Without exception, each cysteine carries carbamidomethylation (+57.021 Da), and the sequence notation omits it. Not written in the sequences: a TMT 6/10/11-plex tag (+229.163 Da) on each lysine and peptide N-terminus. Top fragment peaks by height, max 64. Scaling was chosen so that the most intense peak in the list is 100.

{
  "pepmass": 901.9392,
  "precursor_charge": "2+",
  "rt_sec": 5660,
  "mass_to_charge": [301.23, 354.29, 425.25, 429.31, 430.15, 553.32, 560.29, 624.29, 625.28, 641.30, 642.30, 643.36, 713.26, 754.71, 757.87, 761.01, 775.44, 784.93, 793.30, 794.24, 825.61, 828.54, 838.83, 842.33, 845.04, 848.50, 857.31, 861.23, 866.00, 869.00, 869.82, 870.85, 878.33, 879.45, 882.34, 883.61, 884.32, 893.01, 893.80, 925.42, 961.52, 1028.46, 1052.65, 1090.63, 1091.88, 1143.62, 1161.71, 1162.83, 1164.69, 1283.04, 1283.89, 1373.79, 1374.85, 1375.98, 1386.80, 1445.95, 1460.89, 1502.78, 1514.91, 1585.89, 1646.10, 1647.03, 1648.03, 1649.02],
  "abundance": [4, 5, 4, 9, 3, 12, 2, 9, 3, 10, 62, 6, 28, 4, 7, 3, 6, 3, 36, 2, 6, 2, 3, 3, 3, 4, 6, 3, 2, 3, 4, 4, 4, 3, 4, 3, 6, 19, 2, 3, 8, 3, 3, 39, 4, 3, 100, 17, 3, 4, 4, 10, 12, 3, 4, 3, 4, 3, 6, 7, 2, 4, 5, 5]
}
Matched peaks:
- y6+, 642.30
- y7+, 713.26
- y8+, 842.33
- y9+, 1028.46
- b3+, 560.29
- b5+, 775.44
- b6+, 961.52
- b7+, 1090.63
- b8+, 1161.71
- b10+, 1386.80
- b11+, 1514.91
- b12+, 1585.89
- y6-H2O+, 624.29
- b8-H2O+, 1143.62
- precursor-H2O++, 893.01
- b8+ isotope, 1162.83
Likeliest peptide: QMATNWEAPQQAQA
Assignment confidence: 99%
Calculated mass: 1801.8620 Da | Precursor mass error: +1.0 ppm | Intensity explained: 56% | Cleavages seen: 8 of 13 | Order not shown by the fragments: Q1-A3, T4-N5, P9-Q10, Q13-A14

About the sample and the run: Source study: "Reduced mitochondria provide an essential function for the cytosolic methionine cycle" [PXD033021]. The sample analysed here came from Paratrimastix pyriformis. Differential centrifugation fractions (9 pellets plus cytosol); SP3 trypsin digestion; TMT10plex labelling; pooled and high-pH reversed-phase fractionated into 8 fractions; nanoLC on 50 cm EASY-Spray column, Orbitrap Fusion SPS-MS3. Experimental condition: material: cells; tmt channels: differential centrifugation subcellular fractions (LOPIT). Proteins were cut into peptides with trypsin. Spectra were recorded on Orbitrap Fusion using CID fragmentation. Fragment masses are of low resolution, good to about 0.5 m/z.